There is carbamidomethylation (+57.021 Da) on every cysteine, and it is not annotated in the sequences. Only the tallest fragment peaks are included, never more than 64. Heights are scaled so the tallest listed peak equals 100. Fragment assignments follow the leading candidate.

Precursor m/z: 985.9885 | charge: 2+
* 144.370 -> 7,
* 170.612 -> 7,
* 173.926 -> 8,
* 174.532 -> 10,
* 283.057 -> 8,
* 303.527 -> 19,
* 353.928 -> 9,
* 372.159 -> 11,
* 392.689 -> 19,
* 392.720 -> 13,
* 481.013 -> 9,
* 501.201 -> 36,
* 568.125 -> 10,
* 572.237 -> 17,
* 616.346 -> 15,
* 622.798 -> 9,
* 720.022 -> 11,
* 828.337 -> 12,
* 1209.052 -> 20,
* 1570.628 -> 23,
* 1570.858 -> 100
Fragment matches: 372.159 = b3, 501.201 = b4, 572.237 = b5, 616.346 = y5
Possible peptides:
1. (-17.03)-QIM(+15.99)EAIEQWINPCVLK, 0.90
Modified residues: cyclisation to pyroglutamate on the N-terminus and oxidation on M3
Molecular formula: C88H139N21O26S2
Theoretical neutral mass: 1969.9642 Da
Error: -0.9 ppm
Precursor neutral mass: 1969.962 Da
Stretches of unproven order: Q1-M3, I6-N11, P12-K16

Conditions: Origin (species): Schistosoma mansoni. Digestion of the proteins employed trypsin.